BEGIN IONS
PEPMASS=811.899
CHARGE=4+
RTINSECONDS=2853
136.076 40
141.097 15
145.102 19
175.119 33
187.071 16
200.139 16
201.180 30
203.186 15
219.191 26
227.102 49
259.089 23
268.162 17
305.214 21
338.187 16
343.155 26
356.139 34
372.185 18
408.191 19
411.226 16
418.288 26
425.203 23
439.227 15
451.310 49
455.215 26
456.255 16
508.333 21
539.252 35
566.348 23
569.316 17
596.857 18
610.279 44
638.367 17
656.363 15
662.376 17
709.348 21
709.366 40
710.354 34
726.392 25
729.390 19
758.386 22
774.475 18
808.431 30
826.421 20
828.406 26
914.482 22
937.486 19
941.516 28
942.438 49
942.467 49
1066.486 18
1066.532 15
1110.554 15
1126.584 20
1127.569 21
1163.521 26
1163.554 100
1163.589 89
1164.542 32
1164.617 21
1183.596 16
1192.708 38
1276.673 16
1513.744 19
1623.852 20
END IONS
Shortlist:
1. TDSRPSIANLAGENSIIDNLPEEVVANSYR | probable, 90%
Explained intensity: 32%
Cleavages seen: 14 of 29
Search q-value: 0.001
Order not shown by the fragments: T1-A8, L10-A11, E13-S15, I16-N19, V25-A26, N27-S28
Peak annotations: 136.076 [imm(Y)]; 175.119 [y1+]; 338.187 [y2+]; 372.185 [int(VANS)]; 408.191 [y3-NH3+]; 455.215 [int(PEEV)]; 539.252 [y4+]; 709.366 [y6+]; 808.431 [y7+]; 828.406 [b8+]; 937.486 [y8+]; 942.467 [b9+]; 1066.532 [y9+]; 1126.584 [b11+]; 1163.554 [y10+]; 1183.596 [b12+]; 1276.673 [y11+]; 1513.744 [b15+]

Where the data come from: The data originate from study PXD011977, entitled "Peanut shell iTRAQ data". The sample comes from Arachis hypogaea. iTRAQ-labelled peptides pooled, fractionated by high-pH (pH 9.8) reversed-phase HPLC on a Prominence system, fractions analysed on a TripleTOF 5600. Sample conditions: run type: fraction series; material: shell; extract: high-pH reversed-phase peptide fraction; itraq channels: mixed treatment conditions. Digested with trypsin. The measurements were made on TripleTOF 5600.